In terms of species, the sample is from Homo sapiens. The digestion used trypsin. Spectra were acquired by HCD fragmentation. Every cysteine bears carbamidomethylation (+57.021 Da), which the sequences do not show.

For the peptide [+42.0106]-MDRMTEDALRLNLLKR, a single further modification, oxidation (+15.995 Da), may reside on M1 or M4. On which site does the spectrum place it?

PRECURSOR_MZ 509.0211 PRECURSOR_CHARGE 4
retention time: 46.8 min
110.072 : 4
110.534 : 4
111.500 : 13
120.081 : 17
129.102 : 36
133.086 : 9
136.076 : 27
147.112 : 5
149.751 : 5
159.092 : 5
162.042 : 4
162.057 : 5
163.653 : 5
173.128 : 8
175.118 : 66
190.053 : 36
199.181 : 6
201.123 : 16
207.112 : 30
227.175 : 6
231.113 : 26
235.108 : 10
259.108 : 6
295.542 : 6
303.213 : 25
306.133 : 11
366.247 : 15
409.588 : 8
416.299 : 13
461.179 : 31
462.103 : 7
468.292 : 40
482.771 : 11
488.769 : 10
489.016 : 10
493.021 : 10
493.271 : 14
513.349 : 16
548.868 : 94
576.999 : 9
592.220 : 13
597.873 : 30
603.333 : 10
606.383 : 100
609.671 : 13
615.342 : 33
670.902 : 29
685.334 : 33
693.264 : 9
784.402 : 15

The modification is placed on M1, which gives [+42.0106]-M[+15.9949]DRMTEDALRLNLLKR. For b(1) at 190.053, b(3) at 461.179 and y(15)+++ at 615.342, M1 gives a match and placement on M4 gives none.

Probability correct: 0.85
Also possible: [+42.0106]-MDRM[+15.9949]TEDALRLNLLKR (0.10)
Annotation (first sequence): 162.057 is a(1) | 175.118 is y(1) | 190.053 is b(1) | 199.181 is int. LL-CO | 227.175 is int. LL | 303.213 is y(2) | 366.247 is y(9)+++ | 416.299 is y(3) | 461.179 is b(3) | 493.021 is precursor-CH4SO++++ | 493.271 is precursor-CH4SO++++ M+1 | 513.349 is y(8)++ | 548.868 is y(9)++ | 576.999 is y(14)+++ | 592.220 is b(4) | 597.873 is y(10)-NH3++ | 606.383 is y(10)++ | 615.342 is y(15)+++ | 670.902 is y(11)++ | 693.264 is b(5)